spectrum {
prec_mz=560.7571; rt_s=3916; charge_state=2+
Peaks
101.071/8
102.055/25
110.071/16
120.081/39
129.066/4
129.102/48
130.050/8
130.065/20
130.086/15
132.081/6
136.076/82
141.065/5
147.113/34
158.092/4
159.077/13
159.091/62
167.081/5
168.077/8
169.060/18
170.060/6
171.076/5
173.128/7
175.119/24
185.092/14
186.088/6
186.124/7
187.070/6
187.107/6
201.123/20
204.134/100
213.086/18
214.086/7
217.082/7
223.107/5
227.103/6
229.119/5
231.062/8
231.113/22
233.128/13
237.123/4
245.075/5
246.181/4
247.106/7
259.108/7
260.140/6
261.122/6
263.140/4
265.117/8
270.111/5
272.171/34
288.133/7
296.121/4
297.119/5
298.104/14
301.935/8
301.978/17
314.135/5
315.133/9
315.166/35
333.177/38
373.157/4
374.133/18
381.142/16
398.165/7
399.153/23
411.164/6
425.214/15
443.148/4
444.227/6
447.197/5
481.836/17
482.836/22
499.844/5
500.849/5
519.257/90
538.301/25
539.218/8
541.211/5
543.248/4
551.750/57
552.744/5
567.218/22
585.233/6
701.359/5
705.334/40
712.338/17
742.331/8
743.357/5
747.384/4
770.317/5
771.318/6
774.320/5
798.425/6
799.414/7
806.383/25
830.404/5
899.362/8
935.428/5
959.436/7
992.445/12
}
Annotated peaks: 204.134 -> y_2 | 519.257 -> y_4 | 159.091 -> immonium W | 551.750 -> prec-H2O++ | 129.102 -> y_1-H2O | 705.334 -> y_5 | 333.177 -> y_3 | 315.166 -> y_3-H2O | 147.113 -> y_1 | 806.383 -> y_6 | 102.055 -> immonium E | 399.153 -> b_4-NH3 | 169.060 -> b_2-NH3 | 130.086 -> y_1-NH3 | 298.104 -> b_3-NH3 | 159.077 -> int GE-CO | 992.445 -> y_8 | 315.133 -> b_3 | 899.362 -> b_7-H2O | 168.077 -> b_2-H2O | 101.071 -> a_1 | 288.133 -> int TW | 398.165 -> b_4-H2O | 186.124 -> y_2-H2O | 187.107 -> y_2-NH3 | 585.233 -> b_5-NH3 | 260.140 -> int TW-CO | 187.070 -> int GE | 771.318 -> b_6-NH3 | 186.088 -> b_2 | 935.428 -> y_7 | 297.119 -> b_3-H2O | 158.092 -> a_2
Match: QGETWWEGK - 99%
Modified residues: none; Formula: C51H69N13O16; Cleavages seen: 8 of 8; Neutral mass: 1119.500 Da

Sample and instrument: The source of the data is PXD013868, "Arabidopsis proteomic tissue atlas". The sample was taken from Arabidopsis thaliana. Proteins were digested with trypsin. Fragmentation was carried out by HCD, with Q Exactive HF as the instrument.